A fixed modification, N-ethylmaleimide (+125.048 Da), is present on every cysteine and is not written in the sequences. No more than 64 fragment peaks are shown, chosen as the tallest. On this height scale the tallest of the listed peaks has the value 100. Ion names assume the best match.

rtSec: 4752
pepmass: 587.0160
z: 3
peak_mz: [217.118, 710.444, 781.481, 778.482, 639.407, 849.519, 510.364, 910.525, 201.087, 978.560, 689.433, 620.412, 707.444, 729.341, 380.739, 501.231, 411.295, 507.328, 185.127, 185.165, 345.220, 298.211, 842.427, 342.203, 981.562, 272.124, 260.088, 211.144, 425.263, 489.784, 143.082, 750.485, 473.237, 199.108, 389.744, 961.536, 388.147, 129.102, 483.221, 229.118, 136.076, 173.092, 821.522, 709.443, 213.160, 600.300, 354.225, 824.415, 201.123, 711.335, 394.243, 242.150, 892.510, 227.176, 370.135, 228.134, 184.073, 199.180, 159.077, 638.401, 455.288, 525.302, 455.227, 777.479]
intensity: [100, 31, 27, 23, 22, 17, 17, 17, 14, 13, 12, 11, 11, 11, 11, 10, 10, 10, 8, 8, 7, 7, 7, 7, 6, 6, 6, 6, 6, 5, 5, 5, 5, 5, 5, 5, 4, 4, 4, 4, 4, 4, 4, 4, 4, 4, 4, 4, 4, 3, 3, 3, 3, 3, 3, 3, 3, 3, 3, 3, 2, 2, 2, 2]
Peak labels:
m/z 185.127: y1
m/z 298.211: y2
m/z 411.295: y3
m/z 510.364: y4
m/z 639.407: y5
m/z 710.444: y6
m/z 781.481: y7
m/z 910.525: y8
m/z 981.562: y9
m/z 394.243: b3
m/z 507.328: b4
m/z 620.412: b5
m/z 707.444: b6
m/z 354.225: b6++
m/z 778.482: b7
m/z 389.744: b7++
m/z 849.519: b8
m/z 425.263: b8++
m/z 978.560: b9
m/z 489.784: b9++
m/z 525.302: b10++
m/z 892.510: y8-H2O
m/z 689.433: b6-H2O
m/z 345.220: b6-H2O++
m/z 380.739: b7-H2O++
m/z 961.536: b9-NH3
m/z 750.485: a7
m/z 821.522: a8
m/z 143.082: AA internal
m/z 159.077: SA internal
m/z 173.092: AE-CO internal
m/z 185.165: VL-CO internal
m/z 199.180: LL-CO internal
m/z 201.087: AE internal
m/z 201.123: LS internal
m/z 213.160: VL internal
m/z 227.176: LL internal
m/z 228.134: QV internal
m/z 229.118: EV internal
m/z 272.124: AAE internal
m/z 342.203: EVI internal
m/z 455.288: EVIL internal
Hits:
1. R(+10.01)QVLLSAAEAAEVILR(+10.01), confident
Precursor neutral mass: 1758.026 Da; Stretches of unproven order: R1-V3

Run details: Proteins were proteolysed with trypsin. Fragmentation: HCD; instrument: Q Exactive HF.